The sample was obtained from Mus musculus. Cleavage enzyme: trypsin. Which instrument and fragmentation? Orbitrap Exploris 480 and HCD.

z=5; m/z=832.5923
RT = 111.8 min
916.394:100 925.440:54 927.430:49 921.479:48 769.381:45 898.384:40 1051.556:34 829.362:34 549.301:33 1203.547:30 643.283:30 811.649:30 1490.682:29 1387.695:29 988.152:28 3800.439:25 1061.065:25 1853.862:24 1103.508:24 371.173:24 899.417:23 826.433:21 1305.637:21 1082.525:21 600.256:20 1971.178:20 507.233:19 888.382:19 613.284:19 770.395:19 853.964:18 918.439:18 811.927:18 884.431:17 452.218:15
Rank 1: GDGRQEWSPWSVPQTGHSTLVPHEWTTGFEGYSLSSR
Reliability: 90%
Elemental formula: C185H264N52O59 | Explained intensity: 54% | Backbone bonds with an ion: 11 of 36 | Protein: Cytokine receptor-like factor 3 (Crlf3, Q9Z2L7) | Taxon: Mus musculus | Neutral mass: 4157.925 Da
Marked peaks:
internal-WSP 371.173
b9++ 507.233
y5 549.301
b10++ 600.256
b6 643.283
y7 769.381
b7 829.362
b8-H2O 898.384
b8 916.394
y16-H2O++ 918.439
y25+++ 925.440
y16++ 927.430
y11 1203.547
y13 1490.682
y16 1853.862